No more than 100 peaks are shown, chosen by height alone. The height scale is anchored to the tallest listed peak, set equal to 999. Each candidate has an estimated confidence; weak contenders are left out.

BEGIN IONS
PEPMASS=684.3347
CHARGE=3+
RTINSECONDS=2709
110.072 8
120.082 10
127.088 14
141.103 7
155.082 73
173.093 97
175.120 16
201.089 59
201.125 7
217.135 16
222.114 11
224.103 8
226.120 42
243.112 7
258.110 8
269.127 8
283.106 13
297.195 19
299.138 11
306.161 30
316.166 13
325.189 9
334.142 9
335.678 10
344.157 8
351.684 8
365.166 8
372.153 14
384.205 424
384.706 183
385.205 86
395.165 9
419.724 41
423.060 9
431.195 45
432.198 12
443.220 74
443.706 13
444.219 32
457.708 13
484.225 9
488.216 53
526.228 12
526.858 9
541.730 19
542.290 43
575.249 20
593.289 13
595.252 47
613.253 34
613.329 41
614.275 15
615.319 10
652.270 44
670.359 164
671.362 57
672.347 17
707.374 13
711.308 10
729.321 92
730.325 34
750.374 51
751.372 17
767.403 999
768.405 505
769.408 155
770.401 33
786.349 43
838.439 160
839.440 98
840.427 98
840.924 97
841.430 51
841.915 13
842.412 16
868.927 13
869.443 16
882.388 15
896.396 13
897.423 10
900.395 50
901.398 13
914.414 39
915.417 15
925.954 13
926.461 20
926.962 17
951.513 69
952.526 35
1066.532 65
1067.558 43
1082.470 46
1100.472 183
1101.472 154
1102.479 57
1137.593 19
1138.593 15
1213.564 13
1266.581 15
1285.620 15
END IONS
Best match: AEGGGPGSGPFADLAPGAVHMR (prob. 0.99)
Molecular formula: C88H135N27O28S; Bond coverage: 16 of 21; Protein's organism: Homo sapiens; Observed mass: 2049.982 Da; Residues whose order the peaks leave open: A1-E2, P6-G7, G9-F11, A12-D13
Peak annotations: 110.07 immonium H | 120.08 immonium F | 127.09 internal-GP-CO | 155.08 internal-GP | 173.09 a2+ | 175.12 y1+ | 201.09 b2+ | 222.11 y3++ | 226.12 internal-APG | 258.11 b3+ | 269.13 internal-GGGP | 299.14 internal-GPGS | 306.16 y2+ | 316.17 internal-PFA | 325.19 internal-PGAV | 334.14 internal-FAD | 335.68 y6++ | 344.16 a5+ | 372.15 b5+ | 384.21 y7++ | 384.71 y7++ isotope | 385.21 y7++ 2nd isotope | 419.72 y8++ | 431.20 internal-PFAD | 432.20 internal-PFAD isotope | 443.22 y3+ | 444.22 y3+ isotope | 526.23 b7+ | 542.29 y4+ | 593.29 internal-PGAVHM | 595.25 b8-H2O+ | 613.25 b8+ | 613.33 y5+ | 615.32 internal-PFADLA | 652.27 b9-H2O+ | 750.37 y7-NH3+ | 751.37 y7-NH3+ isotope | 767.40 y7+ | 768.41 y7+ isotope | 769.41 y7+ 2nd isotope | 838.44 y8+ | 839.44 y8+ isotope | 840.43 y17++ | 840.92 y17++ isotope | 841.43 y17++ 2nd isotope | 868.93 y18++ | 896.40 b11-H2O+ | 914.41 b11+ | 915.42 b11+ isotope | 925.95 y20++ | 926.46 y20++ isotope | 926.96 y20++ 2nd isotope | 1082.47 b13-H2O+ | 1100.47 b13+ | 1101.47 b13+ isotope | 1102.48 b13+ 2nd isotope | 1137.59 y11+ | 1138.59 y11+ isotope | 1213.56 b14+ | 1266.58 b15-H2O+

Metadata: The specimen is from Homo sapiens. MS/MS fragmentation: HCD.